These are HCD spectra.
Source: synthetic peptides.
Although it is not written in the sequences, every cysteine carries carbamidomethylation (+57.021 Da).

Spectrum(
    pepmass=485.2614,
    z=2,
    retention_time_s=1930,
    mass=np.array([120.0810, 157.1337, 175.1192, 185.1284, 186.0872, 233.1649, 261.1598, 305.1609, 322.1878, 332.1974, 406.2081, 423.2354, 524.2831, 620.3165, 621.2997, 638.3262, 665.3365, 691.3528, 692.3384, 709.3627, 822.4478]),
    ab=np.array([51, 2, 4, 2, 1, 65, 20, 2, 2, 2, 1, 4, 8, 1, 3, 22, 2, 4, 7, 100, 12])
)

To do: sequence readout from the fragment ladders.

With m/z 485.2614 and charge 2+, the precursor has a neutral mass of 968.508 Da.

y ions in order from the C-terminus, measured from water plus a proton (19.018):
y1 175.1192: +156.1014 = R
y2 322.1878: +147.0686 = F
y3 423.2354: +101.0476 = T
y4 524.2831: +101.0477 = T
y5 638.3262: +114.0431 = N
y6 709.3627: +71.0365 = A
y7 822.4478: +113.0851 = L/I
Going from the last y ion to the whole peptide (MH+): 147.07 = F

For the b series, read from the N-terminus and start from a proton (1.007):
b2 261.1598: +260.1525 = a gap that could be F + L/I
b3 332.1974: +71.0376 = A

Peptide match FLANTTFR; calc. mass 968.508 Da. Note that the steps do not separate L from I.

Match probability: 99%
Assignments: 120.0810 is immonium F, 157.1337 is internal-LA-CO, 175.1192 is y1, 185.1284 is internal-LA, 186.0872 is internal-AN, 233.1649 is a2, 261.1598 is b2, 305.1609 is y2-NH3, 322.1878 is y2, 332.1974 is b3, 406.2081 is y3-NH3, 423.2354 is y3, 524.2831 is y4, 620.3165 is y5-H2O, 621.2997 is y5-NH3, 638.3262 is y5, 691.3528 is y6-H2O, 692.3384 is y6-NH3, 709.3627 is y6, 822.4478 is y7